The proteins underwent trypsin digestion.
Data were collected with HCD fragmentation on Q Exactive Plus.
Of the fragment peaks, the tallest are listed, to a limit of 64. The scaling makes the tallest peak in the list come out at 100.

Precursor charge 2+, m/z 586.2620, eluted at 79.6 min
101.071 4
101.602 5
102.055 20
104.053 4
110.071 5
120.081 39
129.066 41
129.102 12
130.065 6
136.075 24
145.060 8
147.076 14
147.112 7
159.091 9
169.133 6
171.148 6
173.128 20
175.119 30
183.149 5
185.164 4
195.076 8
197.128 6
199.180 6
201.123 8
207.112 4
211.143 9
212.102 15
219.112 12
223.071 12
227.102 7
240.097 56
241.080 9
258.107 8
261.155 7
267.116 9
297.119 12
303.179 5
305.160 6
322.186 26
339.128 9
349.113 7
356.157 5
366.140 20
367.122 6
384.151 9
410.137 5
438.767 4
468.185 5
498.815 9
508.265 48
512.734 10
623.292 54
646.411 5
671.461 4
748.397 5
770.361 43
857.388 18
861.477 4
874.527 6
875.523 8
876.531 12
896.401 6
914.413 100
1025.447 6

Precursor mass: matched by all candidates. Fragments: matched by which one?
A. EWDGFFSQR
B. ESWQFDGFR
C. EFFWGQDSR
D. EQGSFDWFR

The answer is D.

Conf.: confident, 99%
Assignments:
m/z 101.07: imm Q
m/z 102.06: a1
m/z 120.08: imm F
m/z 145.06: GS internal
m/z 159.09: imm W
m/z 175.12: y1
m/z 240.10: b2-H2O
m/z 241.08: b2-NH3
m/z 258.11: b2
m/z 297.12: b3-H2O
m/z 305.16: y2-NH3
m/z 322.19: y2
m/z 384.15: b4-H2O
m/z 508.27: y3
m/z 512.73: y8-H2O 2+
m/z 623.29: y4
m/z 770.36: y5
m/z 857.39: y6
m/z 896.40: y7-H2O
m/z 914.41: y7
m/z 1025.45: y8-NH3